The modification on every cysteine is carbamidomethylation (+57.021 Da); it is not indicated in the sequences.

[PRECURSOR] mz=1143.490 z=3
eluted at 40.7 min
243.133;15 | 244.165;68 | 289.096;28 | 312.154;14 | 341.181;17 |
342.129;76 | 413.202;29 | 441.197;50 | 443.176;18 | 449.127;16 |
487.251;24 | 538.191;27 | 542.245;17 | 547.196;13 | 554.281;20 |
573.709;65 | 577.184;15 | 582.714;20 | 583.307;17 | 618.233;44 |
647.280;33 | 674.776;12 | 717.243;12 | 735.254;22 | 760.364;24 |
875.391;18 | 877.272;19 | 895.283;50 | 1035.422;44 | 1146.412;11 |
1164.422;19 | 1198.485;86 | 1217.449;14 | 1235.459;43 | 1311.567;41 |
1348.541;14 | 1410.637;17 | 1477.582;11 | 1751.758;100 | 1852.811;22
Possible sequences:
  CGACQGTCPTAAIEVTPEDVIYCDICGGEPK 99%
Mods: only the fixed ones | Calculated mass: 3427.4499 Da | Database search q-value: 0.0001 | Taxon: Methanothermobacter thermautotrophicus | Measured neutral mass: 3427.448 Da
Peak assignments:
  243.133 int IE
  244.165 y2
  289.096 b3
  341.181 int PTAA
  342.129 int PED
  413.202 y4-NH3
  441.197 int PEDV
  443.176 int TPED
  449.127 b4
  487.251 y5
  554.281 int PEDVI
  577.184 b5
  583.307 int PTAAIE
  647.280 y6
  717.243 b7-H2O
  735.254 b7
  760.364 y7
  875.391 y8
  877.272 b8-H2O
  895.283 b8
  1035.422 y9
  1146.412 b11-H2O
  1164.422 b11
  1198.485 y10
  1217.449 b12-H2O
  1235.459 b12
  1311.567 y11
  1348.541 b13
  1410.637 y12
  1477.582 b14
  1751.758 y15
  1852.811 y16

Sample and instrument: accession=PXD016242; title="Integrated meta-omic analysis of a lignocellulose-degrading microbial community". Protease used: trypsin. Data were collected with HCD fragmentation on Q Exactive.